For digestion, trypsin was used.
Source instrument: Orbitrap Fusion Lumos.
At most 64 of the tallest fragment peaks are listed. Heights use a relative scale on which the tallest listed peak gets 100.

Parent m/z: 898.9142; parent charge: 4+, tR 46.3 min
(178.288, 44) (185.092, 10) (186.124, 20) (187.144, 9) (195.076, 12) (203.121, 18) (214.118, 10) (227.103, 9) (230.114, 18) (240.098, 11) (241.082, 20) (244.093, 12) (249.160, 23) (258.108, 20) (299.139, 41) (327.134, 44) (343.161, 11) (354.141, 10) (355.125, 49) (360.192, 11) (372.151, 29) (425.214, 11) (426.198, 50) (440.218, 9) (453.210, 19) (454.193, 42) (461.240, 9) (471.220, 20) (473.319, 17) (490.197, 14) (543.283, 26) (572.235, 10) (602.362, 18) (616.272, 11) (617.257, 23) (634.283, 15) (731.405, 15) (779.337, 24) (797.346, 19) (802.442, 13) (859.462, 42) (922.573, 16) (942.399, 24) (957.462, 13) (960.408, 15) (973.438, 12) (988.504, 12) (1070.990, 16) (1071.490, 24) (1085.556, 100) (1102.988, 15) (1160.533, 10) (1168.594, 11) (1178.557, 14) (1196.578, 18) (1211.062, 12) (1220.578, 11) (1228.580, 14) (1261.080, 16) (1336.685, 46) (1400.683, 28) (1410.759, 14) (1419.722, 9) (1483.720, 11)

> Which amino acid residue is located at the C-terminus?
The residue is lysine (K).

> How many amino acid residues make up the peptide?
The peptide has 30 residues.

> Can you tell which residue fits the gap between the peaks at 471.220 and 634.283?
It works out to 163.063, which fits tyrosine (Y) (residue mass 163.063).

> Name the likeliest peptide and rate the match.
QENVYYYITTLNENYHM(+15.99)PAM(+15.99)PEGAEEGIRK
Confidence in the match: very high

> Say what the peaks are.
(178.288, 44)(?) (185.092, 10)(?) (186.124, 20)(internal-NV-CO) (187.144, 9)(?) (195.076, 12)(?) (203.121, 18)(?) (214.118, 10)(internal-NV) (227.103, 9)(internal-PE) (230.114, 18)(a2) (240.098, 11)(b2-H2O) (241.082, 20)(b2-NH3) (244.093, 12)(internal-EN) (249.160, 23)(?) (258.108, 20)(b2) (299.139, 41)(internal-YY-CO) (327.134, 44)(internal-YY) (343.161, 11)(internal-ENV) (354.141, 10)(b3-H2O) (355.125, 49)(b3-NH3) (360.192, 11)(?) (372.151, 29)(b3) (425.214, 11)(?) (426.198, 50)(?) (440.218, 9)(internal-YYI) (453.210, 19)(b4-H2O) (454.193, 42)(b4-NH3) (461.240, 9)(?) (471.220, 20)(b4) (473.319, 17)(y4) (490.197, 14)(internal-YYY) (543.283, 26)(y10++) (572.235, 10)(?) (602.362, 18)(y5) (616.272, 11)(b5-H2O) (617.257, 23)(b5-NH3) (634.283, 15)(b5) (731.405, 15)(y6) (779.337, 24)(b6-H2O) (797.346, 19)(b6) (802.442, 13)(y7) (859.462, 42)(y8) (922.573, 16)(?) (942.399, 24)(b7-H2O) (957.462, 13)(?) (960.408, 15)(b7) (973.438, 12)(?) (988.504, 12)(y9) (1070.990, 16)(y19-CH4SO++) (1071.490, 24)(y19-CH4SO++ iso1) (1085.556, 100)(y10) (1102.988, 15)(y19++) (1160.533, 10)(?) (1168.594, 11)(y11-CH4SO) (1178.557, 14)(?) (1196.578, 18)(?) (1211.062, 12)(?) (1220.578, 11)(?) (1228.580, 14)(?) (1261.080, 16)(?) (1336.685, 46)(y13-CH4SO) (1400.683, 28)(y13) (1410.759, 14)(?) (1419.722, 9)(?) (1483.720, 11)(y14-CH4SO)

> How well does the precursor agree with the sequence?
Theoretical m/z = 898.9144, thus error = -0.3 ppm.